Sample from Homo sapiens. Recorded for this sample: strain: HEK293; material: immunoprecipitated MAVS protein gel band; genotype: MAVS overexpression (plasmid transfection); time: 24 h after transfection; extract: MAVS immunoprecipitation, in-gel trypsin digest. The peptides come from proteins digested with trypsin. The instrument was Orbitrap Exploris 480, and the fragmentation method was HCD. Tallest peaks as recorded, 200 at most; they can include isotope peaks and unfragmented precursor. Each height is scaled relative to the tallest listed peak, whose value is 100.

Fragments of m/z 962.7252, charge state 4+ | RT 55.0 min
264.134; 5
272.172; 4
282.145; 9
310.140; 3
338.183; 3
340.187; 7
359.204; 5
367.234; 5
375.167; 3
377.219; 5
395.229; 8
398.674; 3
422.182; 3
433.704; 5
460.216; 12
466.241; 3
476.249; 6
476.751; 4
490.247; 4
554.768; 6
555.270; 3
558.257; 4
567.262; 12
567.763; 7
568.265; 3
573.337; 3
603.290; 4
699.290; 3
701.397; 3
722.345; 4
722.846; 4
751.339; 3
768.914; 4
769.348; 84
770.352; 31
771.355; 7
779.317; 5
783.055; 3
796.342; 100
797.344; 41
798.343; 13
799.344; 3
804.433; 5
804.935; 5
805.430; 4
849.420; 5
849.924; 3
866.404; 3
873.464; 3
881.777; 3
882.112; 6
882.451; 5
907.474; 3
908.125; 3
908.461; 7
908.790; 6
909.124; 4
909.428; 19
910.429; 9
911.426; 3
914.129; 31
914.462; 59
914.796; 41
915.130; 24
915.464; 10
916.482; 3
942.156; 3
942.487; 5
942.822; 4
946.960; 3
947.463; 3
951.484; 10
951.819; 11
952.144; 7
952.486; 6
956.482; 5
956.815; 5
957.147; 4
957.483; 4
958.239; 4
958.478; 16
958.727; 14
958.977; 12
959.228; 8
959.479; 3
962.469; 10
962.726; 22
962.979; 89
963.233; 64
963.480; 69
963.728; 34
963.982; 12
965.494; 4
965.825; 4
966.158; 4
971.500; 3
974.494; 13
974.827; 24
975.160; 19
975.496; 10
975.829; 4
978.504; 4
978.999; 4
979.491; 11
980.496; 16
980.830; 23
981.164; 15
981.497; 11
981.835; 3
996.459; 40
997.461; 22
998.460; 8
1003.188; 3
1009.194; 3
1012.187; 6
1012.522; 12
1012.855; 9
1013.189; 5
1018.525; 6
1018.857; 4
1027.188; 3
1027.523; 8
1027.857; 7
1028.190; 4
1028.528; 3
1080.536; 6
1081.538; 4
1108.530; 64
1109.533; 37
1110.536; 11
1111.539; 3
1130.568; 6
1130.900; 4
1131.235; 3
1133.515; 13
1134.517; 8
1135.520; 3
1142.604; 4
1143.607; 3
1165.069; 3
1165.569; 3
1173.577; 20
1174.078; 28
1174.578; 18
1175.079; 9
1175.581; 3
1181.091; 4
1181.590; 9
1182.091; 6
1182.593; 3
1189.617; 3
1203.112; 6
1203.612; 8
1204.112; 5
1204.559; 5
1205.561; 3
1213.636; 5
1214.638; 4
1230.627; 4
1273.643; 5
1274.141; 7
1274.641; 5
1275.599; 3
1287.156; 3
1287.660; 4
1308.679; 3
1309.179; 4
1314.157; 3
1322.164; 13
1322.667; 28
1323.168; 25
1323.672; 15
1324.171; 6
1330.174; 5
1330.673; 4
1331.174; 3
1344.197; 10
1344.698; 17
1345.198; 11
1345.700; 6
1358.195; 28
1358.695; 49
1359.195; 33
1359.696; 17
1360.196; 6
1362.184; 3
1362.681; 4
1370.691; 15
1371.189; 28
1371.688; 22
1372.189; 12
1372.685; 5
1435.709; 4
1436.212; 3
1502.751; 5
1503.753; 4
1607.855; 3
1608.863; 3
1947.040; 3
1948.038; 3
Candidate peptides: {"TSDRPPDPLEPPSLPAERPGPPTPAAAHSIPYNSC(+57.02)R": 0.99}
Molecular formula: C167H259N49O54S | Calculated mass: 3846.8748 Da | Explained intensity: 78% | Bonds covered: 18 of 35 | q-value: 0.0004 | Protein's organism: Homo sapiens
Explained peaks: y3 422.182; y5 699.290; y6 796.342; y6^2 398.674; y7 909.428; y8 996.459; y9 1133.515; y9^2 567.262; y10 1204.559; y11 1275.599; y13^2 722.345; y18^2 946.960; y22^2 1173.577; y24^2 1273.643; y24^3 849.420; y25^2 1322.164; y25^3 881.777; y26^2 1370.691; y26^3 914.129; y29^3 1027.188; b4 460.216; b7 769.348; b8 866.404; b8^2 433.704; b9 979.491; b9^2 490.247; b10 1108.530; b10^2 554.768; b11^2 603.290; b14 1502.751; b18^2 978.504; b23^2 1203.112; b25^2 1287.156; b26^2 1322.667; b26^3 882.112; b27^2 1358.195; b28^3 951.484; b29^3 980.496; y6-NH3 779.317; y9-H2O^2 558.257; y20-H2O^2 1080.536; y22-NH3^2 1165.069; y26-NH3^2 1362.184; b7-H2O 751.339; b26-NH3^2 1314.157; prec-NH3^4 958.478; prec^4 962.726; PPS-H2O internal 264.134; PPS internal 282.145; PPD internal 310.140; HSI internal 338.183; PLE internal 340.187; PYN internal 375.167; PPSL internal 395.229; DRPP internal 466.241; b10^2+i 555.270; y9^2+i 567.763; y9^2+2i 568.265; y13^2+i 722.846; b7+i 770.352; b7+2i 771.355; y6+i 797.344; y6+2i 798.343; y6+3i 799.344; b26^3+i 882.451; y7+i 910.429; y7+2i 911.426; y26^3+i 914.462; y26^3+2i 914.796; y26^3+3i 915.130; y18^2+i 947.463; b28^3+i 951.819; prec-NH3^4+i 958.727; prec-NH3^4+2i 958.977; prec-NH3^4+3i 959.228; prec^4+i 962.979; prec^4+2i 963.233; prec^4+3i 963.480; b18^2+i 978.999; b29^3+i 980.830; b29^3+2i 981.164; b29^3+3i 981.497; y8+i 997.461; y8+2i 998.460; y29^3+i 1027.523; y29^3+2i 1027.857; y29^3+3i 1028.190; b10+i 1109.533; b10+2i 1110.536; b10+3i 1111.539; y9+i 1134.517; y9+2i 1135.520; y22-NH3^2+i 1165.569; y22^2+i 1174.078; y22^2+2i 1174.578; y22^2+3i 1175.079; b23^2+i 1203.612; b23^2+2i 1204.112; y10+i 1205.561; y24^2+i 1274.141; y24^2+2i 1274.641; b25^2+i 1287.660; b26^2+i 1323.168; b26^2+2i 1323.672; b26^2+3i 1324.171; b27^2+i 1358.695; b27^2+2i 1359.195; b27^2+3i 1359.696; y26-NH3^2+i 1362.681; y26^2+i 1371.189; y26^2+2i 1371.688; y26^2+3i 1372.189; b14+i 1503.753